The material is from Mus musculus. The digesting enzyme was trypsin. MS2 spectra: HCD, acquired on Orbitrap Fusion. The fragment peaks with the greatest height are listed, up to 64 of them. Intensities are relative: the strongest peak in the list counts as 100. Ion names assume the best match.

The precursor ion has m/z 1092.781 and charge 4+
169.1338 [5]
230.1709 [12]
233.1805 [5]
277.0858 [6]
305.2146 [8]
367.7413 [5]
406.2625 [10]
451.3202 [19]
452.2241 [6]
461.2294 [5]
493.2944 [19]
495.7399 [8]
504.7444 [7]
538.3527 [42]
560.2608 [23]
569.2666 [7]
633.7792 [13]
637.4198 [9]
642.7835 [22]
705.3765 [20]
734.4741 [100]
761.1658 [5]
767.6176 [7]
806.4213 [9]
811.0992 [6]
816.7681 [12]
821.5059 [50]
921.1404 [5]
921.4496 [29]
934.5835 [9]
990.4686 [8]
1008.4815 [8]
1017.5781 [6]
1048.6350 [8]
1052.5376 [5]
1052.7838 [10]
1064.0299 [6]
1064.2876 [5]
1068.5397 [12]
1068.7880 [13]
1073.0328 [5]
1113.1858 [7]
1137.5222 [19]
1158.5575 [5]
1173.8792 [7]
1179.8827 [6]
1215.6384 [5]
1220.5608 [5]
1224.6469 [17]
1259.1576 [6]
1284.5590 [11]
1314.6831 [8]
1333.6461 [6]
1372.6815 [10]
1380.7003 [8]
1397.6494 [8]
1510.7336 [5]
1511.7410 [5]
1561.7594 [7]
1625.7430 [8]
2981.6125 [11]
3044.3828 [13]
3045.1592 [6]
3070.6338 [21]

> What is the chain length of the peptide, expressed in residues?
Length: 31 residues.

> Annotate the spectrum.
451.3202 y1 +K[TMTpro], 538.3527 y2 +S, 637.4198 y3 +V, 734.4741 y4 +P, 367.7413 y4++, 821.5059 y5 +S, 934.5835 y6 +L, 1048.6350 y7 +N, 1017.5781 y13++, 1224.6469 y17++, 816.7681 y17+++, 406.2625 b1 +[TMTpro]-T, 493.2944 b2 +S, 705.3765 b4 +PD, 806.4213 b5 +T, 921.4496 b6 +D, 1008.4815 b7 +S, 1137.5222 b8 +E, 1284.5590 b9 +M[Oxidation], 1397.6494 b10 +L, 1510.7336 b11 +I, 1625.7430 b12 +D, 1215.6384 y17-H2O++, 1259.1576 y18-H3PO4++, 1380.7003 y20-H3PO4++, 990.4686 b7-H2O, 1220.5608 b9-CH4SO, 1333.6461 b10-CH4SO, 1561.7594 b12-CH4SO, 3044.3828 b22-H2O, 277.0858 internal-EM[Oxidation], 305.2146 tag ion, 1511.7410 b11 13C

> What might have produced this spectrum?
[TMTpro]-TSPDTDSEM[Oxidation]LIDQS[Phospho]PSDDK[TMTpro]GHTEENLSPVSK[TMTpro] (confidence 95%) / [TMTpro]-TSPDTDSEM[Oxidation]LIDQSPS[Phospho]DDK[TMTpro]GHTEENLSPVSK[TMTpro] (confidence 5%)
The site of the modification is ambiguous.

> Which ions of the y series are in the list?
y1, y2, y3, y4, y5, y6, y7, y13 and y17.

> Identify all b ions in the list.
b1, b2, b4, b5, b6, b7, b8, b9, b10, b11 and b12.

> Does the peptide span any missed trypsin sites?
missed=1; after K19.